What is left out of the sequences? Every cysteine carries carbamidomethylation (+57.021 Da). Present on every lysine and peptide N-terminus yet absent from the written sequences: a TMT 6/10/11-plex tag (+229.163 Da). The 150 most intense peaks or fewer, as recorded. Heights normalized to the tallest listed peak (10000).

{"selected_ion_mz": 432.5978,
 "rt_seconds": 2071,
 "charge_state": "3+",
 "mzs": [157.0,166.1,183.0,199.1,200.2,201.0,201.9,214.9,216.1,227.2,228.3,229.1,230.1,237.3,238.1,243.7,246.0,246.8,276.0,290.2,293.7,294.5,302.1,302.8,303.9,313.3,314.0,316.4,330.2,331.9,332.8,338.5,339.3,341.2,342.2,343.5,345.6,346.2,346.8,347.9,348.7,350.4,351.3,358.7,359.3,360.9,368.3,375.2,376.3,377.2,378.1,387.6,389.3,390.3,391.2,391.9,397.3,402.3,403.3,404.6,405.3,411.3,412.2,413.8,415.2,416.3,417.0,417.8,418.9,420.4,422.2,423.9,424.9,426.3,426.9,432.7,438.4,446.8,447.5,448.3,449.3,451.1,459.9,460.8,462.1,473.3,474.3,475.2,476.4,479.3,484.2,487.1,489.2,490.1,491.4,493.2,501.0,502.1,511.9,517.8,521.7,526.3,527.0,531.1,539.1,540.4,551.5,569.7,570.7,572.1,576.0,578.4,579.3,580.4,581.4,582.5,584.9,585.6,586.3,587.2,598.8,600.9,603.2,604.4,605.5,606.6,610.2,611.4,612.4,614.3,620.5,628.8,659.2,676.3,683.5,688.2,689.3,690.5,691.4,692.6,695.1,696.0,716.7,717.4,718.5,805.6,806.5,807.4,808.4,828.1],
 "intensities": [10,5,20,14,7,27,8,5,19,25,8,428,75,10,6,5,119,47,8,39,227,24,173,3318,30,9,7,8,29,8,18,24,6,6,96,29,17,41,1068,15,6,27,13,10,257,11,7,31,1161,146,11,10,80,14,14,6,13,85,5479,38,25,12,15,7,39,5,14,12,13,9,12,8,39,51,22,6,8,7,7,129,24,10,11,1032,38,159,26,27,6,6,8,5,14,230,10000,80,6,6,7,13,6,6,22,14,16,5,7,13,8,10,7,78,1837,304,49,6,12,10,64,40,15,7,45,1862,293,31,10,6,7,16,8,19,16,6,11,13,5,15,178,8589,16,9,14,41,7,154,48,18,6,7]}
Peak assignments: 376.3 [y1 +K]; 491.4 [y2 +D]; 604.4 [y3 +I]; 302.8 [y3++]; 579.3 [b3 +FAM]; 346.8 [b4++ +I]; 403.3 [b5++ +I]; 293.7 [y3-H2O++]; 580.4 [b3 13C]; 605.5 [y3 13C]
Likeliest peptide: FAMIIDK (near certain, 99%)
Calculated mass: 1294.7725 Da | Error: -0.7 ppm | Explained intensity: 65% | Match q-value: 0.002 | Measured neutral mass: 1294.772 Da

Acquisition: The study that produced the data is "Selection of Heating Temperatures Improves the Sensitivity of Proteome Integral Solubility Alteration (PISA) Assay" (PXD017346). Species of origin: Homo sapiens. The study evaluates how the choice of heating temperatures affects the sensitivity of the proteome integral solubility alteration (PISA) thermal shift assay. Human cell line lysate was treated with a ligand (here 10 mM NAD) or control, heated at selected temperatures (52 and 54 °C), and the soluble fractions were compared by TMT-based quantitative proteomics. Experimental condition: material: cell line lysate. Protease used: trypsin. Tandem mass spectra were obtained on Orbitrap Fusion by means of CID fragmentation. Fragment tolerance: 0.5 m/z.